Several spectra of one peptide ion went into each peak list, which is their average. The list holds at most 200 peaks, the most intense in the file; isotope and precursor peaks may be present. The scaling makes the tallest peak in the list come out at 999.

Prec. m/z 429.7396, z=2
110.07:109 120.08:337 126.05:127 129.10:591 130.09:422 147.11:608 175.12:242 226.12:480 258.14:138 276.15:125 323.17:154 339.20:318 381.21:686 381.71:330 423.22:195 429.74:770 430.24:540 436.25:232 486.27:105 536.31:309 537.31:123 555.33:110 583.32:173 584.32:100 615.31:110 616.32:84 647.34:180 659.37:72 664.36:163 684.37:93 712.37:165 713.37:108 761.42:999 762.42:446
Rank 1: PPQLFEK [99%]
Mods: none
Calculated mass: 857.4647 Da
Matched intensity: 94%
Backbone bonds with an ion: 6 of 6
Taxon: Escherichia coli
Order taken from the database: none
Marked peaks:
| m/z | ion |
|---|---|
| 147.11 | y1 |
| 276.15 | y2 |
| 423.22 | y3 |
| 536.31 | y4 |
| 664.36 | y5 |
| 761.42 | y6 |
| 381.21 | y6^2+ |
| 323.17 | b3 |
| 436.25 | b4 |
| 583.32 | b5 |
| 712.37 | b6 |
| 129.10 | y1-H2O |
| 130.09 | y1-NH3 |
| 258.14 | y2-H2O |
| 647.34 | y5-NH3 |
| 555.33 | a5 |
| 684.37 | a6 |
| 429.74 | prec^2+ |
| 226.12 | internal PQ |
| 339.20 | internal PQL |
| 486.27 | internal PQLF |
| 615.31 | internal PQLFE |
| 120.08 | imm F |
| 381.71 | y6^2+ 13C |
| 430.24 | prec^2+ 13C |
| 537.31 | y4 13C |
| 584.32 | b5 13C |
| 616.32 | internal PQLFE 13C |
| 713.37 | b6 13C |
| 762.42 | y6 13C |

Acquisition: The biological source of the sample is Escherichia coli. Fragmentation used: HCD.